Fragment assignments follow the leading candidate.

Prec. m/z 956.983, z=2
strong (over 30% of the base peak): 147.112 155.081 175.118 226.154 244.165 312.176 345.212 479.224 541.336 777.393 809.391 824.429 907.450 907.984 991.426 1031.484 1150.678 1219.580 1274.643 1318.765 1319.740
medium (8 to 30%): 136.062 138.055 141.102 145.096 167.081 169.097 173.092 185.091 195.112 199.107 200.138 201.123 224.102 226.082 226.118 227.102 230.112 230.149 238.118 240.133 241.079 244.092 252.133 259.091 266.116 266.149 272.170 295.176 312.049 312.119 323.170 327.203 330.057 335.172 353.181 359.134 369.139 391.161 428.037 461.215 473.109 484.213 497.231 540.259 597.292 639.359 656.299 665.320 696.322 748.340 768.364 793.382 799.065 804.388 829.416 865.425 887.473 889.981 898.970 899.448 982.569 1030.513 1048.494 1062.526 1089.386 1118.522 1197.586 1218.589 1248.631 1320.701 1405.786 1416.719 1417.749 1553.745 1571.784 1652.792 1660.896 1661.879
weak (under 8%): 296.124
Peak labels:
ion	m/z
y2	244.165
precursor-H3PO4++	907.984
y13-H3PO4	1318.765
b2	155.081
y5	541.336
y2-H2O	226.154
y3	345.212
b14-H3PO4	1274.643
b6-H2O	479.224
y1	147.112
y13	1416.719
b4	323.170
int(PPA)	266.149
y11	1248.631
y9-H3PO4	982.569
y17-H3PO4	1660.896
b3	252.133
b8	665.320
int(APA)	240.133
int(PPAS)	353.181
y3-H2O	327.203
a4	295.176
y14-H3PO4	1405.786
y9-H2O	1062.526
b6	497.231
Leading candidate: GPPASSPAPAPKFS(ph)PVTPK, 0.99
Mods: phosphorylation on S14; Formula: C85H134N21O27P; Theoretical neutral mass: 1911.9496 Da; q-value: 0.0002; Neutral mass: 1911.951 Da; Order taken from the database: G1-P2, P7-A8, P9-S14, P15-V16

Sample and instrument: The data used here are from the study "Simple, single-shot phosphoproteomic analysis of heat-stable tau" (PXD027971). The study covers Macaca mulatta and Rattus norvegicus. Experimental condition: material: dorsolateral prefrontal cortex; time: 25.3 years of age; age group: aged; extract: heat-stable fraction, TiO2 phosphopeptide enrichment. Protease used: trypsin. These spectra were measured on Q Exactive.